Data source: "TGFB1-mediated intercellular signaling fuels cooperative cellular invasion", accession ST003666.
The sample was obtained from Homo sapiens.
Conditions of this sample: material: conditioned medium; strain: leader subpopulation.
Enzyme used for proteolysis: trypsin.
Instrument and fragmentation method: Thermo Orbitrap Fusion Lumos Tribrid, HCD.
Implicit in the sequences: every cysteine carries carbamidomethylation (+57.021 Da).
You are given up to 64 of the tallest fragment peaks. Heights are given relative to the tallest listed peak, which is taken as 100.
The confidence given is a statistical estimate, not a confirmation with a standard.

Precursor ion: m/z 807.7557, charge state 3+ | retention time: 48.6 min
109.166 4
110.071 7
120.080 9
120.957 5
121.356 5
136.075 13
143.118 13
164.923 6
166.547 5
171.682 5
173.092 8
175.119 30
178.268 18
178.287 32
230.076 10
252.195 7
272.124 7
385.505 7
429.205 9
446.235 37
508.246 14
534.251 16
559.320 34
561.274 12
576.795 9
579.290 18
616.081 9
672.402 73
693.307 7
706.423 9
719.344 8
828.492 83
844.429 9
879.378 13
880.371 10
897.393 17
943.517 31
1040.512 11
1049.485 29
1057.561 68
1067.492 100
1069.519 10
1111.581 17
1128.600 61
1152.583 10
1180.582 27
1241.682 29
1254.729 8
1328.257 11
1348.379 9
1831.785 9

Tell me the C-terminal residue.
R, arginine.

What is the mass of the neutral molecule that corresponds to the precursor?
2420.245 Da, found by subtracting 1.00728 from the m/z and multiplying the difference by 3.

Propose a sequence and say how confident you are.
1. EAIGHAGTCLGILANDGVLLAAER | 0.99

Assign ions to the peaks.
[(110.071, "imm(H)"), (173.092, "a2"), (175.119, "y1"), (230.076, "ND internal"), (272.124, "DGV internal"), (429.205, "y4-NH3"), (446.235, "y4"), (508.246, "b5"), (534.251, "b11²⁺"), (559.320, "y5"), (561.274, "b6-H2O"), (579.290, "b6"), (672.402, "y6"), (719.344, "b8-H2O"), (828.492, "y8"), (879.378, "b9-H2O"), (897.393, "b9"), (943.517, "y9"), (1049.485, "b11-H2O"), (1057.561, "y10"), (1067.492, "b11"), (1111.581, "y11-NH3"), (1128.600, "y11"), (1152.583, "a12"), (1180.582, "b12"), (1241.682, "y12")]

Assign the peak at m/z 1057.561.
m/z 1057.561 = y10; the last 10 residues (NDGVLLAAER), charge 1+.

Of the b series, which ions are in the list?
b5, b6, b9, b11 and b12.

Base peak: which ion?
Peak at m/z 1067.492, assigned b11: the first 11 residues (EAIGHAGTCLG), charge 1+.

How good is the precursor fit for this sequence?
Calculated m/z 807.7567 implies an error of -1.2 ppm.